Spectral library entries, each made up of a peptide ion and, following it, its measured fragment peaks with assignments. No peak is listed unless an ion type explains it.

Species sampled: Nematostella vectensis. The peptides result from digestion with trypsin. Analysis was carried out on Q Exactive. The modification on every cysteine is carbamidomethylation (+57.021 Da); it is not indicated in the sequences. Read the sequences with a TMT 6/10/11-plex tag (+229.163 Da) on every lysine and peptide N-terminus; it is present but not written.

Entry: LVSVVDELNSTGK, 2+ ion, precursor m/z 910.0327
230.169 : 999 = cleaved tag, 315.258 : 137 = a1, 343.253 : 365 = b1, 376.274 : 221 = y1, 414.331 : 46 = a2, 433.297 : 122 = y2, 442.322 : 168 = b2, 529.353 : 169 = b3
534.349 : 40 = y3, 610.418 : 40 = b4-H2O, 621.383 : 102 = y4, 628.421 : 118 = b4, 727.490 : 64 = b5, 735.417 : 86 = y5, 1092.569 : 58 = y8, 1191.639 : 68 = y9
ID confidence: 0.99

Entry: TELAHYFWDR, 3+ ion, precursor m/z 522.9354
110.071 : 999 = Imm-H, 112.087 : 24 = Imm-R-NH3, 120.080 : 40 = Imm-F, 136.075 : 125 = Imm-Y, 158.092 : 28 = y1-NH3, 159.091 : 67 = Imm-W, 175.118 : 269 = y1, 181.107 : 15 = int AH-CO
209.103 : 16 = int AH, 230.169 : 57 = cleaved tag, 273.118 : 27 = y2-NH3, 273.133 : 35 = int HY-CO, 283.142 : 27 = int YF-CO, 290.145 : 19 = y2, 301.128 : 32 = int HY, 306.159 : 17 = int FW-CO
311.138 : 16 = int YF, 331.216 : 24 = b1, 334.154 : 20 = int FW, 432.264 : 25 = a2, 459.196 : 30 = y3-NH3, 460.259 : 198 = b2, 476.223 : 60 = y3, 545.347 : 45 = a3
573.342 : 258 = b3, 606.267 : 13 = y4-NH3, 616.384 : 45 = a4, 623.291 : 166 = y4, 644.379 : 370 = b4, 753.443 : 54 = a5, 781.438 : 108 = b5, 786.353 : 202 = y5
923.412 : 59 = y6, 944.501 : 12 = b6, 994.449 : 11 = y7
ID confidence: 0.99